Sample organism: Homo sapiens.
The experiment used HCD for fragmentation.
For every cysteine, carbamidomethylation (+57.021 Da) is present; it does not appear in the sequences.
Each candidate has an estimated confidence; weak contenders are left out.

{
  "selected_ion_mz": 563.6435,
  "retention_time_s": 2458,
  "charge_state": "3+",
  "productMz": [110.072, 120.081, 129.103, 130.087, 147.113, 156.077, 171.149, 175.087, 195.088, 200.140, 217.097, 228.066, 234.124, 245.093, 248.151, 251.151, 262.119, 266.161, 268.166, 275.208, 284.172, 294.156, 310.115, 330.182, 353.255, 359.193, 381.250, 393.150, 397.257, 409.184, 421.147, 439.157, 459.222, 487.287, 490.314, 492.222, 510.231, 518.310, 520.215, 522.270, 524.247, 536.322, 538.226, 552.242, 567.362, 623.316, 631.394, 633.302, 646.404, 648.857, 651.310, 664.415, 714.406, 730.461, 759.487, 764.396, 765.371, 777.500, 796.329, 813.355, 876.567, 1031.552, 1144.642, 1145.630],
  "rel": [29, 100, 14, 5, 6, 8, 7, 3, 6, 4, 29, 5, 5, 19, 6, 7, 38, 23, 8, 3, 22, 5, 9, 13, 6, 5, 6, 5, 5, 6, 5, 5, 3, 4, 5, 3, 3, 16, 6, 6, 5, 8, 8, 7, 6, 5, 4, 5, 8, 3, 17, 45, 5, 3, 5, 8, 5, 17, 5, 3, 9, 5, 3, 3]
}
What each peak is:
* 120.081 = F immonium
* 664.415 = y6+
* 262.119 = b2+
* 110.072 = H immonium
* 266.161 = y2-H2O+
* 284.172 = y2+
* 245.093 = b2-NH3+
* 777.500 = y7+
* 518.310 = internal PGLIH
* 129.103 = y1-H2O+
* 310.115 = internal DGH
* 876.567 = y8+
* 268.166 = internal LPG
* 251.151 = internal IH
* 567.362 = y5+
* 147.113 = y1+
* 195.088 = internal GH
* 409.184 = internal DGHV
* 381.250 = internal LPGL
* 234.124 = a2+
* 397.257 = y3+
* 714.406 = y13++
* 294.156 = internal GHV
* 439.157 = internal EDGH
* 130.087 = y1-NH3+
* 796.329 = b7-NH3+
* 813.355 = b7+
* 648.857 = y12-H2O++
Rank 1: FNIEDGHVLPGLIHK (0.99)
PTMs: none; Formula: C78H121N21O21; Monoisotopic mass: 1687.9046 Da; Mass error: +2.4 ppm; Protein's organism: Homo sapiens; Residues whose order the peaks leave open: F1-N2, I3-H7, G11-L12